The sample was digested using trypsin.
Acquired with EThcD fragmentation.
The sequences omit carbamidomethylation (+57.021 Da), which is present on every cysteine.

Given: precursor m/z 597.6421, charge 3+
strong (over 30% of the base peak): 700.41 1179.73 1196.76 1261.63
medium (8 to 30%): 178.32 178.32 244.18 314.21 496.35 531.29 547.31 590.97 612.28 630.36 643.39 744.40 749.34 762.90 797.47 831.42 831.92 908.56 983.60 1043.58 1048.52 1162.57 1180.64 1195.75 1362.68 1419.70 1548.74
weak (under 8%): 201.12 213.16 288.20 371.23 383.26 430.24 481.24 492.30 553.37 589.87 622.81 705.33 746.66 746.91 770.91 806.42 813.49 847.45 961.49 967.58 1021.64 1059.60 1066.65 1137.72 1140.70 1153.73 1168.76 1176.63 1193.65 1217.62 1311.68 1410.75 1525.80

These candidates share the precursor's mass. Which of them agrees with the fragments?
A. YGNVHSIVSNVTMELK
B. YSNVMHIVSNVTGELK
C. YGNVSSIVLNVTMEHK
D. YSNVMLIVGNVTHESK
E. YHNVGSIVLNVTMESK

YSNVMHIVSNVTGELK, candidate B.

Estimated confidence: 0.99
Matched peaks: int(VT) = 201.12; z2 = 244.18; y3-H2O = 371.23; z4 = 430.24; c4 = 481.24; z5 = 531.29; y5 = 547.31; c5 = 612.28; b11++ = 622.81; z6 = 630.36; z7 = 744.40; c6 = 749.34; z14++ = 762.90; y14++ = 770.91; z15++ = 806.42; y8 = 847.45; c8 = 961.49; z10 = 1043.58; c9 = 1048.52; y10 = 1059.60; c10 = 1162.57; z11 = 1180.64; c11 = 1261.63; z12 = 1311.68; c12 = 1362.68; z13 = 1410.75; c13 = 1419.70; z14+H = 1525.80; c14 = 1548.74
Probably mixed in: IVVALGGNALLR, charge 2, m/z 598.38; its peaks: b2 = 213.16; y2 = 288.20; b4 = 383.26; b5 = 496.35; b6 = 553.37; y6 = 643.39; y7 = 700.41; y8 = 813.49; b10 = 908.56; y10 = 983.60; b11 = 1021.64